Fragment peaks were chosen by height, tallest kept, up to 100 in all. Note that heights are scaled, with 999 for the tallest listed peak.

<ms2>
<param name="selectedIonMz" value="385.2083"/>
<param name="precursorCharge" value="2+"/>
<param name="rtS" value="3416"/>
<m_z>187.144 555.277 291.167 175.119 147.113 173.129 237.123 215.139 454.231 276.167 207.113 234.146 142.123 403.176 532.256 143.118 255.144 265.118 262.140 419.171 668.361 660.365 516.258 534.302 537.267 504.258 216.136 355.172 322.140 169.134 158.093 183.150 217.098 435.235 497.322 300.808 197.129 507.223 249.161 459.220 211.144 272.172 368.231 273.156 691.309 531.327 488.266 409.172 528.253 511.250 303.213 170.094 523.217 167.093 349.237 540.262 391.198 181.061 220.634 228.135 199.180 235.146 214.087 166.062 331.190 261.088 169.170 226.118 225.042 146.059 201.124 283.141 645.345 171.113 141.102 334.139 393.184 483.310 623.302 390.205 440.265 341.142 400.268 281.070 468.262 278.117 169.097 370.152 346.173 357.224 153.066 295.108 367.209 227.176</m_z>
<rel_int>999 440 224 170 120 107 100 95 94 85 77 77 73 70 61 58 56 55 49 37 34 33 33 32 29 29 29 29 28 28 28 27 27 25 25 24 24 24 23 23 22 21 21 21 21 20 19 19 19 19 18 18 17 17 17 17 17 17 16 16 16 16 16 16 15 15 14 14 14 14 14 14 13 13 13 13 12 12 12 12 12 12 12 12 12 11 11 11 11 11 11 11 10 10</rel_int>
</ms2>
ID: TITYGSK
Confidence in the match: confident, 99%
Alternative assignments: n/a
PTMs: none
Molecular formula: C34H56N8O12
Calculated mass: 768.4018 Da
Mass error: +0.4 ppm
Share of listed intensity explained: 55%
Cleavages seen: 6 of 6
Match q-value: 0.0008
Protein: Fatty acid-binding protein, liver (Fabp1, P02692)
Measured neutral mass: 768.402 Da
Peak labels: y1 at 147.11; a2 at 187.14; b2-H2O at 197.13; b2 at 215.14; y2-H2O at 216.14; y2 at 234.15; int(TY-CO) at 237.12; int(TY) at 265.12; y3-H2O at 273.16; y3 at 291.17; int(TYG) at 322.14; int(TYGS) at 409.17; y4 at 454.23; y5-H2O at 537.27; y5 at 555.28; b6 at 623.30; y6 at 668.36

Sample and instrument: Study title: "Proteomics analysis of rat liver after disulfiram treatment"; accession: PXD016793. The material is from Rattus norvegicus. Conditions of this sample: strain: Sprague-Dawley; material: liver; treatment: disulfiram; dose: 100 mg/kg body weight; medium: standard diet; time: 12 weeks. The proteins underwent trypsin digestion. Spectra were recorded on Q Exactive using HCD fragmentation.